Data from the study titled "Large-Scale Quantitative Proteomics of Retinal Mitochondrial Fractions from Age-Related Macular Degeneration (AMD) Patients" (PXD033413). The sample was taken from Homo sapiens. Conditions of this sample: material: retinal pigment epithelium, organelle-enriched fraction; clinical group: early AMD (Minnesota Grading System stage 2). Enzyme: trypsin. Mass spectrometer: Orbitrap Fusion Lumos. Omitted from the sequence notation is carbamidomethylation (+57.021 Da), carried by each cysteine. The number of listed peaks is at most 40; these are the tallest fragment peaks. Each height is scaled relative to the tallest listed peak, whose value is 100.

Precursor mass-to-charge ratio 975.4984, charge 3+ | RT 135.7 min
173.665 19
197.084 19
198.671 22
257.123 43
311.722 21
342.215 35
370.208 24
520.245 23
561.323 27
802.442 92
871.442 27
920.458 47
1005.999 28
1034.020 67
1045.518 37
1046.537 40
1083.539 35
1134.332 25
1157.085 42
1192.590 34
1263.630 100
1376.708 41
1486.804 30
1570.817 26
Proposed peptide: AAGGIELFVGGIGPDGHIAFNEPGSSLVSR
Match probability: 90%
PTMs: none; Molecular formula: C130H202N36O41; Calculated monoisotopic mass: 2923.4828 Da; Matched intensity: 69%; Bond coverage: 12 of 29; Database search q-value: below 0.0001; Source protein: Glucosamine-6-phosphate deaminase 1 (GNPDA1, P46926); Location: 127-156; Protein's organism: Homo sapiens; Neutral mass: 2923.473 Da; Order not fixed by the main ion series: A1-G4, E6-L7, G10-I12, G13-D15, G16-H17, N21-E22, P23-R30
Fragment matches: [(257.123, "b4"), (342.215, "a5"), (370.208, "b5"), (802.442, "y8"), (920.458, "y18++"), (1034.020, "y21++"), (1045.518, "y10"), (1083.539, "y22++"), (1157.085, "y23++"), (1192.590, "y11"), (1263.630, "y12"), (1376.708, "y13"), (1570.817, "y15")]